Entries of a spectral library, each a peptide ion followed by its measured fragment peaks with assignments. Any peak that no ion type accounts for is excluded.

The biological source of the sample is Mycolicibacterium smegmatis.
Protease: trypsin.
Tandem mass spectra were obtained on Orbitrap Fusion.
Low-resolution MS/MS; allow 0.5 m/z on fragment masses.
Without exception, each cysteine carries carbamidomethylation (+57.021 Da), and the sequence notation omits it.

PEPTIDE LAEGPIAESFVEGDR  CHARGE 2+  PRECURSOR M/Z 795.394
<pre>
157.12 : 44 "a2+ or y1-H2O+"
175.11 : 57 "y1+"
185.13 : 67 "b2+"
347.18 : 31 "y3+"
575.34 : 21 "y5+"
722.29 : 19 "y6+"
938.36 : 44 "y8+"
1009.44 : 100 "y9+"
1010.51 : 28 "y9+ iso1"
1219.61 : 40 "y11+"
1276.63 : 33 "y12+"
</pre>
Certainty: high